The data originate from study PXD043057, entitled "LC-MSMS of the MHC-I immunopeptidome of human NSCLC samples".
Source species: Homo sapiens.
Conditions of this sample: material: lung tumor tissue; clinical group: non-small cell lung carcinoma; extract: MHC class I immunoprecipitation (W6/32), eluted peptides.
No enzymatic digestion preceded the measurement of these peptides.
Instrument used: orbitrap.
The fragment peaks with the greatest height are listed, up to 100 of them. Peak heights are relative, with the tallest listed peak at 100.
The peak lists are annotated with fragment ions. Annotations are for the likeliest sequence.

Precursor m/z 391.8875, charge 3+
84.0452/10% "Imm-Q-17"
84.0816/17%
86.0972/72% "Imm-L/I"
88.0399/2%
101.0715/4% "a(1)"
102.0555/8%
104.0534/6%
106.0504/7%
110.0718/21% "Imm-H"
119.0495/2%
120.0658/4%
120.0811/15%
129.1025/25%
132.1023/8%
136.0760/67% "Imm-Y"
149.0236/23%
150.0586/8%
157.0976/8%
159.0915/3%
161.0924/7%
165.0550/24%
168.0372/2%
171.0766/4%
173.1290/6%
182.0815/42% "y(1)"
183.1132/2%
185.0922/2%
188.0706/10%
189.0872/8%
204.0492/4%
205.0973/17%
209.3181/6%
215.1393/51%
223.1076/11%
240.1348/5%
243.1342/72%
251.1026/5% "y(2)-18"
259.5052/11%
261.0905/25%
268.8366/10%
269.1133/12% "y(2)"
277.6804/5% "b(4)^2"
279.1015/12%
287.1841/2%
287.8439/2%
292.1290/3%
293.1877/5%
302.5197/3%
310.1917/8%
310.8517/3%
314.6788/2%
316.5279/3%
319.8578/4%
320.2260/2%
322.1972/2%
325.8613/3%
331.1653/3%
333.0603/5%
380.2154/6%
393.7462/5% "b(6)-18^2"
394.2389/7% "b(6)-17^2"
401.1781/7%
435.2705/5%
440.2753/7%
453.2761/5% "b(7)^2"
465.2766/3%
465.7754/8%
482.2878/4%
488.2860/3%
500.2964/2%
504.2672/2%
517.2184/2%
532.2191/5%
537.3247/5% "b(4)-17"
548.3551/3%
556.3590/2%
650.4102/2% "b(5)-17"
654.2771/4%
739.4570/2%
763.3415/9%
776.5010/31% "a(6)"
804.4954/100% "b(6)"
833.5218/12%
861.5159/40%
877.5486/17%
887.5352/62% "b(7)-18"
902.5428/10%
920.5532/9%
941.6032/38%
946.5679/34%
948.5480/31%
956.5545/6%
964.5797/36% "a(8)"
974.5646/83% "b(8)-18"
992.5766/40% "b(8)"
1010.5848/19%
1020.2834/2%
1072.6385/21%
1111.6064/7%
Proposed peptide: QRLRLHTSY, 95%
Modifications: none; Precursor mass error: -0.7 ppm; Explained intensity: 44%; Bond coverage: 4 of 8; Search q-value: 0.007; Species: Homo sapiens; Residues whose order the peaks leave open: Q1-R4, L5-H6